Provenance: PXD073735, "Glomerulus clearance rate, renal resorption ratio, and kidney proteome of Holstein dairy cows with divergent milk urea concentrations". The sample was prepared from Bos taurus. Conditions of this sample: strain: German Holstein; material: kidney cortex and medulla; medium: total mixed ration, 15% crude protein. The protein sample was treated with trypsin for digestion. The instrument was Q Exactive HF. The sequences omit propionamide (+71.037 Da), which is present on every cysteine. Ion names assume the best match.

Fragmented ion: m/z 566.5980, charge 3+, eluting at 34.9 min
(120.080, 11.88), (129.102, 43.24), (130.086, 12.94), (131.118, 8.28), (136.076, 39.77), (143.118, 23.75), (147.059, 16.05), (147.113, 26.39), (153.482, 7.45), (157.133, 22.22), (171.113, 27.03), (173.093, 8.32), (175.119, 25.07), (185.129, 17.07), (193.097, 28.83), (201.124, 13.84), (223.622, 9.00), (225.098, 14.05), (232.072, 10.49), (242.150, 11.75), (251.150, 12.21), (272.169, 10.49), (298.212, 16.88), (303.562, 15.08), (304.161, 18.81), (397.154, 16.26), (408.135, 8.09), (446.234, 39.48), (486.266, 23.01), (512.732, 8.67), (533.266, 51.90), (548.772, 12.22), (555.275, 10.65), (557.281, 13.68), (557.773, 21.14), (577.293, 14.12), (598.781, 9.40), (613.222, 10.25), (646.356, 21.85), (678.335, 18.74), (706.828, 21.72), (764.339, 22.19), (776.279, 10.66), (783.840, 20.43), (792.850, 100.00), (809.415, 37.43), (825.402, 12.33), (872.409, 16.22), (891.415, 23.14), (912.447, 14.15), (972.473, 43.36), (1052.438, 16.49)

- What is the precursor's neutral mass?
  Neutral mass = 3 × (m/z − 1.00728) = 1696.772 Da.

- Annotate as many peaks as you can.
  792.850 y(14) 2+, 533.266 y(5), 972.473 y(8), 136.076 Y immonium, 446.234 y(4), 809.415 y(7), 171.113 b(2), 175.119 y(1), 143.118 a(2), 764.339 y(13) 2+, 646.356 y(6), 706.828 y(12) 2+, 783.840 y(14)-H2O 2+, 1052.438 b(9), 225.098 int. SH, 201.124 int. IS, 555.275 y(9) 2+, 598.781 y(10) 2+, 223.622 y(4) 2+

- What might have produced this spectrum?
  - LGDSESHYYISPSSR [0.99]

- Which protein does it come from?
  Guanine nucleotide exchange factor for Rab-3A (RAB3IL1, Q2KJ58), residues 325 to 339.

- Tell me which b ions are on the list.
  b2 and b9.

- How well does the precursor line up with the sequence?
  Taking 566.5970 as the calculated m/z, the error equals +1.7 ppm.

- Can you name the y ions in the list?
  y1, y4, y5, y6, y7, y8, y9, y10, y12, y13 and y14.